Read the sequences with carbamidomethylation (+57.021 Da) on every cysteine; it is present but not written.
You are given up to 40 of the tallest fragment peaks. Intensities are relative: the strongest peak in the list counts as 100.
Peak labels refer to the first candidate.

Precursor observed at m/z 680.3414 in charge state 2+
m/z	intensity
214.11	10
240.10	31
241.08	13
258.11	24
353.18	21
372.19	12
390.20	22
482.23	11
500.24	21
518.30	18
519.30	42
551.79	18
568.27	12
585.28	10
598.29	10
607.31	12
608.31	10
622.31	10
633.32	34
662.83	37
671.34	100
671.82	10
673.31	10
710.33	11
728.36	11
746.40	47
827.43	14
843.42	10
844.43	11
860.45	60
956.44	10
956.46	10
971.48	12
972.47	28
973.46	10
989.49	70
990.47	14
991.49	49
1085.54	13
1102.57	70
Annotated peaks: {"y3 +NEK": 390.20, "y4 +K": 518.30, "y5 +D": 633.32, "y6 +L": 746.40, "y7 +N": 860.45, "y8 +E": 989.49, "y9 +I": 1102.57, "y9++": 551.79, "b2 +EQ": 258.11, "b4 +IE": 500.24, "y3-H2O": 372.19, "y7-NH3": 843.42, "y8-H2O": 971.48, "y8-NH3": 972.47, "y9-NH3": 1085.54, "y10-NH3++": 607.31, "b2-H2O": 240.10, "b2-NH3": 241.08, "b3-H2O": 353.18, "b4-H2O": 482.23, "b6-NH3": 710.33, "b10-H2O++": 598.29, "parent-H2O++": 671.34, "parent-NH3++": 671.82}
Proposed peptide: EQIENLDKNEK (confident)
Formula: C56H94N16O23; Error: +0.3 ppm; Intensity explained: 72%; Cleavages seen: 7 of 10; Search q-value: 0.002; Precursor neutral mass: 1358.668 Da; Order taken from the database: E1-Q2, N9-K11

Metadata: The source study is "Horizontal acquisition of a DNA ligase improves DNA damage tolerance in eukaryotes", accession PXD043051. The origin of the sample is Adineta vaga. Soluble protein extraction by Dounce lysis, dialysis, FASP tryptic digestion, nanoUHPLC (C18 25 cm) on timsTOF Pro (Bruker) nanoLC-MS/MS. Sample details: material: whole animal soluble protein extract. Protein digestion was performed with trypsin. The spectra were recorded on timsTOF Pro.